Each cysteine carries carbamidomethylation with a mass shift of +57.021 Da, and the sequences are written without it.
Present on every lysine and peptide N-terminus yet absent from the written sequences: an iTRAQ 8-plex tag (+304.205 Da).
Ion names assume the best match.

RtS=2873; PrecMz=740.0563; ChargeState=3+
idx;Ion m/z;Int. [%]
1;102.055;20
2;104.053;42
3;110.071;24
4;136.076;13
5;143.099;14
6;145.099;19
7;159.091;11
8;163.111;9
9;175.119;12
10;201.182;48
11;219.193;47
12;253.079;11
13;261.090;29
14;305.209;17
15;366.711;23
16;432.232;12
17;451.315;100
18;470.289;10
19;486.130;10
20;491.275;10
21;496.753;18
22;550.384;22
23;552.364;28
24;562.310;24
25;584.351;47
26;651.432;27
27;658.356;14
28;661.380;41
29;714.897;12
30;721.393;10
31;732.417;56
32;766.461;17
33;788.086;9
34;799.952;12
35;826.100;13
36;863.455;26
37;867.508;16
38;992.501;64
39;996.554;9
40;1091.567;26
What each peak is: {"y1 +K": 451.315, "y2 +V": 550.384, "y3 +T": 651.432, "y4 +D": 766.461, "y5 +T": 867.508, "y6 +E": 996.554, "b2 +GE": 491.275, "b3 +A": 562.310, "b4 +V": 661.380, "b5 +A": 732.417, "b6 +M": 863.455, "b7 +E": 992.501, "b8 +V": 1091.567, "int(ME)": 261.090, "E immonium": 102.055, "M immonium": 104.053, "whole tag": 305.209}
Assignment: GEAVAMEVMETDTVK 99%
Mods: only the fixed ones
Calculated monoisotopic mass: 2217.1482 Da
Precursor mass error: -0.5 ppm
Taxon: Penaeus vannamei
Measured neutral mass: 2217.147 Da

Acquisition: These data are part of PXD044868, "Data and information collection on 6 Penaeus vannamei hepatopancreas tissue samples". The specimen is from Penaeus vannamei. Conditions of this sample: material: hepatopancreas; treatment: white spot syndrome virus infection; time: 12 h post infection. The digesting enzyme was trypsin. Spectrometer: Q Exactive HF.